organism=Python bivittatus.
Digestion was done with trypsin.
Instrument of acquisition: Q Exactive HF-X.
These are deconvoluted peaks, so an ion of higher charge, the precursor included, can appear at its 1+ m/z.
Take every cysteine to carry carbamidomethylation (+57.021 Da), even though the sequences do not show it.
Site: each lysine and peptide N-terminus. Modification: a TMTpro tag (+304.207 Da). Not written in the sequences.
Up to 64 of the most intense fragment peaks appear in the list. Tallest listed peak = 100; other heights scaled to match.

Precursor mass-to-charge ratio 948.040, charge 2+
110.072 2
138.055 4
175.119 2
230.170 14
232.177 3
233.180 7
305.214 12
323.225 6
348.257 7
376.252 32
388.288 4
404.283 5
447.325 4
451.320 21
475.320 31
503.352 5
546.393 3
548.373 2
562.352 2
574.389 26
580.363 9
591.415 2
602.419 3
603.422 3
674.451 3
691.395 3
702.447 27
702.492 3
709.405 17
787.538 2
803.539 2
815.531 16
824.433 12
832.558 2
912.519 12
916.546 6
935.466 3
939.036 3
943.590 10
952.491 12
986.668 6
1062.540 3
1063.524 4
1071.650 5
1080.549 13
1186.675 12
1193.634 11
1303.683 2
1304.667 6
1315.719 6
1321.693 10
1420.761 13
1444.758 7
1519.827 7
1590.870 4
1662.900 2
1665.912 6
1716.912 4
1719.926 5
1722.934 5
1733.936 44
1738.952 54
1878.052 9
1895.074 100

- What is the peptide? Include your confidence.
  AVVQLQQDEEK
Reliability: near certain, 99%

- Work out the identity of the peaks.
  1895.074: parent+, 376.252: b1+, 475.320: b2+, 702.447: b4+, 574.389: b3+, 451.320: y1+, 709.405: y3+, 815.531: b5+, 1080.549: y6+, 1420.761: y9+, 952.491: y5+, 305.214: tag ion, 1186.675: b8+, 824.433: y4+, 1193.634: y7+, 943.590: b6+, 1321.693: y8+, 580.363: y2+, 1519.827: y10+, 1444.758: b10+, 348.257: a1+, 1304.667: y8-NH3+, 1315.719: b9+, 1071.650: b7+, 447.325: a2+, 1063.524: y6-NH3+, 1062.540: y6-H2O+, 935.466: y5-NH3+, 939.036: parent-H2O++, 546.393: a3+, 691.395: y3-H2O+, 674.451: a4+, 787.538: a5+, 1303.683: y8-H2O+, 562.352: y2-H2O+

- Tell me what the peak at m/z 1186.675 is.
  m/z 1186.675, ion b8+, the first 8 residues (AVVQLQQD), charge 1+.